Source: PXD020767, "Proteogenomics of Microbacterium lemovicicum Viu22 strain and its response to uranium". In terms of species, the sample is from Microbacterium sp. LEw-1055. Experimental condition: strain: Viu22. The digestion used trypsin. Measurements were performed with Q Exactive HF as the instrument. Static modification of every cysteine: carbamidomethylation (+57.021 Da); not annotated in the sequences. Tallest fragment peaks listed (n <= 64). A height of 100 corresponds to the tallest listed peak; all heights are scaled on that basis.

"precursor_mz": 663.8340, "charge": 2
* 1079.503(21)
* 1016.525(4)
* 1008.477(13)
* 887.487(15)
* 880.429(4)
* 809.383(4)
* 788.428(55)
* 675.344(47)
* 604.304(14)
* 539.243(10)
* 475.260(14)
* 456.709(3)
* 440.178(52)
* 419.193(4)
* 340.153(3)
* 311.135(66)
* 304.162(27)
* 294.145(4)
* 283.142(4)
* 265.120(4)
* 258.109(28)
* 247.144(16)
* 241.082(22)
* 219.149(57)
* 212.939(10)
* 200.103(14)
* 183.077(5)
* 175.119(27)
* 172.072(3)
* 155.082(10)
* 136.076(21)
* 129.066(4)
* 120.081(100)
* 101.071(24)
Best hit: [-17.0265]-QAQEVIAEQATR
Est. probability: 75%
Runners-up: [-17.0265]-QAQEVLAEQATR (20%)
I/L variants: identical fragment masses.
Neutral mass: 1325.653 Da
Matched peaks, taking the likeliest candidate: 101.07 -> imm(Q) | 155.08 -> a(2) | 175.12 -> y(1) | 183.08 -> b(2) | 200.10 -> AQ internal | 258.11 -> QE internal | 283.14 -> a(3) | 311.14 -> b(3) | 440.18 -> b(4) | 475.26 -> y(4) | 539.24 -> b(5) | 604.30 -> y(5) | 675.34 -> y(6) | 788.43 -> y(7) | 887.49 -> y(8) | 1016.53 -> y(9)